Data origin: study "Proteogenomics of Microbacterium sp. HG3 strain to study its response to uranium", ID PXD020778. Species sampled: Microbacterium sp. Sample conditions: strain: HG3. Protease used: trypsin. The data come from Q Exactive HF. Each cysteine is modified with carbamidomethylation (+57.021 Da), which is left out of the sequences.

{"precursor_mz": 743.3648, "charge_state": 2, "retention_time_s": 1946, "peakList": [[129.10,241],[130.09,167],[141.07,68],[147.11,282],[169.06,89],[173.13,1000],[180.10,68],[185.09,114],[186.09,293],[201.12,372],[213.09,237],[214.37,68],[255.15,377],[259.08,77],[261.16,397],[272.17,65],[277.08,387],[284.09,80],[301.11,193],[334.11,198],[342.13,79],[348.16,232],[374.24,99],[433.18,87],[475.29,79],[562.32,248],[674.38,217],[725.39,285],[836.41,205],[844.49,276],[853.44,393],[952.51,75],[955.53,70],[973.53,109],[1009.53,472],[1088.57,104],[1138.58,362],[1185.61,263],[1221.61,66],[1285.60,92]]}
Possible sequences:
1. SIM(+15.99)EGVQYSTINK [almost certain]
Mods: oxidation on M3; Calculated monoisotopic mass: 1484.7181 Da; Measured neutral mass: 1484.715 Da
Ions assigned:
129.10,y(1)-18
130.09,y(1)-17
147.11,y(1)
173.13,a(2)
201.12,b(2)
259.08,internal M(+15.99)E-18
261.16,y(2)
277.08,internal M(+15.99)E
334.11,internal M(+15.99)EG
348.16,b(3)
374.24,y(3)
433.18,internal M(+15.99)EGV
475.29,y(4)
562.32,y(5)
725.39,y(6)
836.41,y(7)-17
853.44,y(7)
952.51,y(8)
1009.53,y(9)
1138.58,y(10)
1221.61,y(11)-64
1285.60,y(11)
Likely interfering peptide: ANDPDEGLTQANIK, charge 2, m/z 743.36; its peaks: b(2) 186.09, b(3) 301.11, y(6) 674.38, y(8) 844.49, y(9) 973.53, y(11) 1185.61